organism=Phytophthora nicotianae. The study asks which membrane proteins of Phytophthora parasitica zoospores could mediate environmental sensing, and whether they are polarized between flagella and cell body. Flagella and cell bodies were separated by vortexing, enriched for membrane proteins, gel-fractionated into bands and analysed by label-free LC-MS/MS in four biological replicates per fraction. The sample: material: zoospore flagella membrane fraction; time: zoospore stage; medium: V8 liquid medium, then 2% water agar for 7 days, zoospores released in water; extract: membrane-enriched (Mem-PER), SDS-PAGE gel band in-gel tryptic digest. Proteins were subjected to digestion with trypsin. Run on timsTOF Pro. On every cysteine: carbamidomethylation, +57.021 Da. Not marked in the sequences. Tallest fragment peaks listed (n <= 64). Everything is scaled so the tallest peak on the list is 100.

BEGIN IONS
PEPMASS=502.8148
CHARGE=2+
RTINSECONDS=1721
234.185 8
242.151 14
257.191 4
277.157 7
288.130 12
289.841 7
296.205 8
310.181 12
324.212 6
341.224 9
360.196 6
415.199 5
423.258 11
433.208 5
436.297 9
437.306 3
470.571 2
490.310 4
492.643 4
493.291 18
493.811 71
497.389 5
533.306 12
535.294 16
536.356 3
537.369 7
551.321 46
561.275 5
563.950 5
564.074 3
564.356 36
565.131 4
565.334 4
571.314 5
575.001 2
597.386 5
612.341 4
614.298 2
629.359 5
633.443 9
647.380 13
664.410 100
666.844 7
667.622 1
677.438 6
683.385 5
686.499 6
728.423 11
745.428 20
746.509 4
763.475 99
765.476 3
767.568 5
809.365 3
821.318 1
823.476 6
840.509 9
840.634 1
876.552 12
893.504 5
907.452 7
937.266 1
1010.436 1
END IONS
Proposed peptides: {"QLVLQLYK": "near certain"}
PTMs: none
Elemental formula: C48H81N11O12
Calculated monoisotopic mass: 1003.6066 Da
Error: +8.4 ppm
Bond coverage: 6 of 7
Measured neutral mass: 1003.615 Da
Residues whose order the peaks leave open: Y7-K8
Peak labels: 310.18 (y2); 423.26 (y3); 551.32 (y4); 664.41 (y5); 763.48 (y6); 876.55 (y7); 242.15 (b2); 341.22 (b3); 647.38 (y5-NH3); 436.30 (b4-H2O); 564.36 (b5-H2O); 565.33 (b5-NH3); 677.44 (b6-H2O); 840.51 (b7-H2O); 493.81 (precursor-H2O 2+); 277.16 (internal-LY)